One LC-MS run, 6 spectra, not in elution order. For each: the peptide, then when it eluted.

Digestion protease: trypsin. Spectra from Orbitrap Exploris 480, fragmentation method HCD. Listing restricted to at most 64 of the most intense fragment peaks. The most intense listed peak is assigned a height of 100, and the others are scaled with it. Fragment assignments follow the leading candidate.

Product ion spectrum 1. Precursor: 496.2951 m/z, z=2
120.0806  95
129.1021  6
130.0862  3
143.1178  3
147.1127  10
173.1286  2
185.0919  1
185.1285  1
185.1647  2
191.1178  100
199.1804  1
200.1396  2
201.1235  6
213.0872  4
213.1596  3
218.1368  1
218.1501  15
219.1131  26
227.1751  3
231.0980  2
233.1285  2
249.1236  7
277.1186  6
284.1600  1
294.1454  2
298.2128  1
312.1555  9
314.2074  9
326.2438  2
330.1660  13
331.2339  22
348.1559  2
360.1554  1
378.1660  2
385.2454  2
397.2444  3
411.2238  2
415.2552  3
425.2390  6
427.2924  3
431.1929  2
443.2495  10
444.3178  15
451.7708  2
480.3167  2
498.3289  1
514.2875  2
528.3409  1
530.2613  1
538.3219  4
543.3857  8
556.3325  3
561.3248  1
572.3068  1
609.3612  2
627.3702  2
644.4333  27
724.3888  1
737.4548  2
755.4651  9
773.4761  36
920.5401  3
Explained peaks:
191.1178: a2+
120.0806: immonium F
773.4761: y7+
644.4333: y6+
219.1131: b2+
331.2339: y3+
218.1501: y2+
444.3178: y4+
330.1660: int ETV
443.2495: int ETVI
147.1127: y1+
755.4651: y7-H2O+
314.2074: y3-NH3+
312.1555: int ETV-H2O
543.3857: y5+
249.1236: int FE-CO
129.1021: y1-H2O+
277.1186: int FE
201.1235: y2-NH3+
213.0872: int ET-H2O
130.0862: y1-NH3+
427.2924: y4-NH3+
213.1596: int VI
227.1751: int IL
920.5401: y8+
231.0980: int ET
451.7708: y8-H2O++
378.1660: int FET
200.1396: y2-H2O+
431.1929: b4-H2O+
348.1559: b3+
326.2438: int VIL
185.1647: int VI-CO
530.2613: b5-H2O+
298.2128: int ILA
199.1804: int IL-CO
360.1554: int FET-H2O
185.1285: int LA
Candidates:
* AFETVILAK (secure)
Recorded at 58.0 min

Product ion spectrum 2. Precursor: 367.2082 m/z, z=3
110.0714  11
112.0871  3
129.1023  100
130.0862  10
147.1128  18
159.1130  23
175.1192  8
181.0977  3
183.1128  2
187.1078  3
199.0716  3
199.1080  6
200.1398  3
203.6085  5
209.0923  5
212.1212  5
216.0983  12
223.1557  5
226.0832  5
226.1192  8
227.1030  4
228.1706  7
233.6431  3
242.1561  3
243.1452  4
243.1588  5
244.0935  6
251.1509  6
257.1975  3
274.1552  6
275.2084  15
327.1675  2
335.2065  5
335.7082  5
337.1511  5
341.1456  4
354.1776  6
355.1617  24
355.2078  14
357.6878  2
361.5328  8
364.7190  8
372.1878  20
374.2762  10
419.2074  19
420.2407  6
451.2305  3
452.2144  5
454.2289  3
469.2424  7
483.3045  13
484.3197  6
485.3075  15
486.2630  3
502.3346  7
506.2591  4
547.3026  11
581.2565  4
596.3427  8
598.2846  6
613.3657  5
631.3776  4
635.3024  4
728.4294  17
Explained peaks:
129.1023: y1-H2O+
355.1617: b3-NH3+
372.1878: b3+
147.1128: y1+
728.4294: y6+
275.2084: y2+
485.3075: y4-NH3+
130.0862: y1-NH3+
374.2762: y3+
226.1192: b2-NH3+
364.7190: y6++
361.5328: precursor-NH3+++
502.3346: y4+
469.2424: b4+
354.1776: b3-H2O+
598.2846: b5+
613.3657: y5-H2O+
243.1588: y4-NH3++
452.2144: b4-NH3+
341.1456: int NEP
631.3776: y5+
243.1452: b2+
581.2565: b5-NH3+
454.2289: int PEQV
486.2630: y8++
451.2305: b4-H2O+
257.1975: y2-H2O+
Candidates:
* KNEPEQVKK (secure)
Recorded at 25.0 min

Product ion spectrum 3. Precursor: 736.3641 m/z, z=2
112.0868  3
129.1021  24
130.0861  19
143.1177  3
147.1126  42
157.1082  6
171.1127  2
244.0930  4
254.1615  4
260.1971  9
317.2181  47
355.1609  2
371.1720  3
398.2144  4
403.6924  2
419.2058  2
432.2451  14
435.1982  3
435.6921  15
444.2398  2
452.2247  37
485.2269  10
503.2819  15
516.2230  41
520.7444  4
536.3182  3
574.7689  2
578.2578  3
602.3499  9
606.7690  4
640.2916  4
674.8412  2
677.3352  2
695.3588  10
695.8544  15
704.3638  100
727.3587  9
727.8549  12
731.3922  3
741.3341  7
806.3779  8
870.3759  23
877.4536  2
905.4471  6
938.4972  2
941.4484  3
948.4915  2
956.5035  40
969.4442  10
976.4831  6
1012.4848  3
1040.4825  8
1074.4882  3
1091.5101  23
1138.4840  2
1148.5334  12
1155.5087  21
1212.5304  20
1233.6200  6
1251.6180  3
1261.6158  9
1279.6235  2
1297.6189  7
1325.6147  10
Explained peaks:
704.3638: precursor-CH4SO++
317.2181: y3+
147.1126: y1+
516.2230: b4+
956.5035: y9+
452.2247: b4-CH4SO+
129.1021: y1-H2O+
870.3759: b7+
1091.5101: b10-CH4SO+
1155.5087: b10+
1212.5304: b11+
130.0861: y1-NH3+
435.6921: b7++
503.2819: y5+
432.2451: y4+
1148.5334: b11-CH4SO+
727.8549: precursor-NH3++
969.4442: b8+
485.2269: b8++
1325.6147: b12+
1261.6158: b12-CH4SO+
260.1971: y2+
727.3587: precursor-H2O++
602.3499: y6+
806.3779: b7-CH4SO+
1040.4825: b9+
741.3341: b6+
1297.6189: y12-H2O+
905.4471: b8-CH4SO+
976.4831: b9-CH4SO+
520.7444: b9++
244.0930: int ADG
254.1615: b2+
640.2916: int PQEVAD
606.7690: b11++
143.1177: int VA-CO
112.0868: immonium R-NH3
371.1720: b6++
1012.4848: a9+
731.3922: y7+
578.2578: b10++
941.4484: a8+
1251.6180: y12-CH4SO+
355.1609: int PQE
677.3352: b6-CH4SO+
938.4972: y9-H2O+
1138.4840: b10-NH3+
171.1127: int VA
Candidates:
* RPM[Oxidation]DPQEVADGLK (secure)
Recorded at 45.7 min

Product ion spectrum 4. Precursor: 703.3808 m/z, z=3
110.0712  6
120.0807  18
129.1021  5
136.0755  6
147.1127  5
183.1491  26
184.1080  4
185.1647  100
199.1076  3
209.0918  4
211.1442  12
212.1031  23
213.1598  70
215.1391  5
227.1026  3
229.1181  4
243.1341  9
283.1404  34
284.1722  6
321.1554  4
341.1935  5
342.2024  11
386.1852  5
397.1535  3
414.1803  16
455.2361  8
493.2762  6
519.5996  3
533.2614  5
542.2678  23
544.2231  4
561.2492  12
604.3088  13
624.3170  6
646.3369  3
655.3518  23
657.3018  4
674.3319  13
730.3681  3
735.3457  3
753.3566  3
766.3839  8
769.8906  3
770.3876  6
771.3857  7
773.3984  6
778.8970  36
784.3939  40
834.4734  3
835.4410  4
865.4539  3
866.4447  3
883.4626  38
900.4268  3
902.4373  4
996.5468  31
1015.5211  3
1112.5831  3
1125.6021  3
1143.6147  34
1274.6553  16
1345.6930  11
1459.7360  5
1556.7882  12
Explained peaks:
185.1647: a2+
213.1598: b2+
784.3939: y7+
883.4626: y8+
778.8970: y14++
1143.6147: y10+
283.1404: int PNA
996.5468: y9+
183.1491: int PL-CO
542.2678: y5+
655.3518: y6+
212.1031: int PN
120.0807: immonium F
414.1803: int PNAM
1274.6553: y11+
674.3319: int PNAMFL
211.1442: int PL
1556.7882: y14+
561.2492: int PNAMF
1345.6930: y12+
342.2024: b3+
243.1341: int LE
766.3839: y7-H2O+
455.2361: y4+
770.3876: y14-NH3++
624.3170: int PLPNAM
284.1722: y2+
110.0712: immonium H
493.2762: int PLPNA
215.1391: int LE-CO
341.1935: y3+
129.1021: y1-H2O+
1459.7360: y13+
147.1127: y1+
835.4410: y15++
209.0918: int EP-H2O
184.1080: int PN-CO
229.1181: int VE
769.8906: y14-H2O++
834.4734: b8+
1125.6021: y10-H2O+
227.1026: int EP
865.4539: y8-H2O+
1112.5831: b10+
199.1076: int EP-CO
730.3681: y13++
Candidates:
* VLEPLPNAMFLVELSNGHK (secure)
Recorded at 73.1 min

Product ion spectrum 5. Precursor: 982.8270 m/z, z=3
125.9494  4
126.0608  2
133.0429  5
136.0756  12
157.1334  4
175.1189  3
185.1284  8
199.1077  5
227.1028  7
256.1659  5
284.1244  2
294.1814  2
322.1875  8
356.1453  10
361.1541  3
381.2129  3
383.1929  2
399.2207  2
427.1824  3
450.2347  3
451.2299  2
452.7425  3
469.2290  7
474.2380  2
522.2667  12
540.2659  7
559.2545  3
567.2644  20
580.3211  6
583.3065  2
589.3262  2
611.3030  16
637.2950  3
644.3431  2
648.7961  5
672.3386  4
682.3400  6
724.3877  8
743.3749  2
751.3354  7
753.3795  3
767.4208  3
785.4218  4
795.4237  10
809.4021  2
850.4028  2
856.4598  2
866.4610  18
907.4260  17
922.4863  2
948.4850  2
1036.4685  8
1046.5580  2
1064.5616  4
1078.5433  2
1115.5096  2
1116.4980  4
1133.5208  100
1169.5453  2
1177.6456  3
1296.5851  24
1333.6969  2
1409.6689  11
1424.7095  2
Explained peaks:
1133.5208: y10+
1296.5851: y11+
567.2644: y10++
866.4610: b9+
907.4260: y8+
611.3030: b6+
136.0756: immonium Y
522.2667: y4+
1409.6689: y12+
795.4237: b8+
356.1453: int PEE
1036.4685: y9+
322.1875: y2+
724.3877: b7+
185.1284: b2+
227.1028: int PE
751.3354: y6+
540.2659: int PEEIA
469.2290: int PEEI
256.1659: b3+
648.7961: y11++
133.0429: immonium C(cam)
199.1077: int PT
1064.5616: b11+
157.1334: a2+
1116.4980: y10-NH3+
672.3386: int PTLSC[Carbamidomethyl]I
637.2950: y5+
175.1189: y1+
427.1824: int APEE
559.2545: int PTLSC[Carbamidomethyl]
361.1541: int LSC[Carbamidomethyl]
1177.6456: b12+
284.1244: int PEG
850.4028: y7+
1046.5580: b11-H2O+
451.2299: y3+
583.3065: a6+
1115.5096: y10-H2O+
399.2207: int PTLS
474.2380: int LSC[Carbamidomethyl]I
1424.7095: b14+
383.1929: int PEGV
Candidates:
* ALAPEEIAAPTLSC[Carbamidomethyl]ILYPEGVNDAEFR (secure)
Recorded at 74.4 min

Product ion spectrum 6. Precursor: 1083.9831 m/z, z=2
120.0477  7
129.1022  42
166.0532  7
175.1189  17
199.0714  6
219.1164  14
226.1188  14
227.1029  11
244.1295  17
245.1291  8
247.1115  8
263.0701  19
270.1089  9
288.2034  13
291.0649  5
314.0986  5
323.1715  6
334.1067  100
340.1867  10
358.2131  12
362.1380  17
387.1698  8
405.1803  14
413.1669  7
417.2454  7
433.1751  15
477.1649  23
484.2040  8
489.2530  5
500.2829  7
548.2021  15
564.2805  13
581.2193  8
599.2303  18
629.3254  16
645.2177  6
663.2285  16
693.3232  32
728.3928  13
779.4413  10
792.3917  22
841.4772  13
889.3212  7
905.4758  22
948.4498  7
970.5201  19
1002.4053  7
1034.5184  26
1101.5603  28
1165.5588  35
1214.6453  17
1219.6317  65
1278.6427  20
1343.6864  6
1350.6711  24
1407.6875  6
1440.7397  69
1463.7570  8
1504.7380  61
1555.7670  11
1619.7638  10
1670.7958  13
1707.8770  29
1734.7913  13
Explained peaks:
334.1067: b3+
1440.7397: y12-CH4SO+
1504.7380: y12+
1165.5588: y9+
693.3232: y5+
1101.5603: y9-CH4SO+
1034.5184: y8+
477.1649: int DM[Oxidation]VD
792.3917: y6+
905.4758: y7+
1278.6427: y10+
263.0701: int DM[Oxidation]
970.5201: y8-CH4SO+
599.2303: b6-CH4SO+
1214.6453: y10-CH4SO+
362.1380: int DM[Oxidation]V
175.1189: y1+
629.3254: y5-CH4SO+
663.2285: b6+
548.2021: b5+
433.1751: b4+
405.1803: a4+
219.1164: int M[Oxidation]V-CO
288.2034: y2+
1734.7913: y14+
1670.7958: y14-CH4SO+
728.3928: y6-CH4SO+
564.2805: y4+
841.4772: y7-CH4SO+
1555.7670: y13-CH4SO+
227.1029: int PE
340.1867: int PEL
1619.7638: y13+
270.1089: b3-CH4SO+
247.1115: int M[Oxidation]V
484.2040: b5-CH4SO+
500.2829: y4-CH4SO+
889.3212: b8+
1002.4053: b9+
417.2454: y3+
645.2177: b6-H2O+
1343.6864: y11-CH4SO+
1407.6875: y11+
Candidates:
* ADM[Oxidation]VDDPELMELVEM[Oxidation]EIR (secure)
Recorded at 74.2 min